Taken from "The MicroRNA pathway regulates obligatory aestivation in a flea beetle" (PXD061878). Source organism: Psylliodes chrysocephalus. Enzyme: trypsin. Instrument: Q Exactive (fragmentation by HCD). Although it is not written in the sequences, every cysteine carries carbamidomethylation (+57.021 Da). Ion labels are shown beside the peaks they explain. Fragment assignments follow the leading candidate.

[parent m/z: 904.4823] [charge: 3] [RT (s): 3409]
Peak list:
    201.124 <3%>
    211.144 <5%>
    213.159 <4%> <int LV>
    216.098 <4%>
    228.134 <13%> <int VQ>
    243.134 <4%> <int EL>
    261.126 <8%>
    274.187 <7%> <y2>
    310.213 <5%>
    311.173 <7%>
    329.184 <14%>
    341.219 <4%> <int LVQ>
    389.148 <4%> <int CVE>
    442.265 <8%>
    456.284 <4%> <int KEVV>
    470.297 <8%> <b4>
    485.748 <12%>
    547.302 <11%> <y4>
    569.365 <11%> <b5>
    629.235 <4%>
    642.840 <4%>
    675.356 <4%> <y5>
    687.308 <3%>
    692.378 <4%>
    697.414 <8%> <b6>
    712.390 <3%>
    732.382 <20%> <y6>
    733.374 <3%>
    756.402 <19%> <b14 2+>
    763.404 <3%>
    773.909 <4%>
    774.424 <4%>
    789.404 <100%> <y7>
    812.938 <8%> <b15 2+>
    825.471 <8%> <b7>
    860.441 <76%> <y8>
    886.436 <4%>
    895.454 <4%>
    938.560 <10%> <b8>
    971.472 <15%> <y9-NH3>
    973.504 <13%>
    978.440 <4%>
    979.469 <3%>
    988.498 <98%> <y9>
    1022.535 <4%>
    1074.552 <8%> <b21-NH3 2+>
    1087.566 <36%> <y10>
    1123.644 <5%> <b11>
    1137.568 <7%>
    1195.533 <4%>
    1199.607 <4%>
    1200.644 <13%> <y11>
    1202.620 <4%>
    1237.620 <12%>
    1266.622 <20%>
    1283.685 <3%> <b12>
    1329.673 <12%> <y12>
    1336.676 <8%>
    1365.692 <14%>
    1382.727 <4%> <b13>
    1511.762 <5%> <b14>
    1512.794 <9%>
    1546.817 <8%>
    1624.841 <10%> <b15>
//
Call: LKEVVQQLGGACVELVQAGGQCLVR (prob. 0.99)
Formula: C115H199N35O36S2 | Monoisotopic mass: 2710.4258 Da | Error: -0.3 ppm | Intensity explained: 71% | Protein: Talin-2 (PSYICH_LOCUS14856, A0A9P0D632) | Protein positions: 1934-1958 | Order not shown by the fragments: L1-V4, G9-A11, C22-L23, V24-R25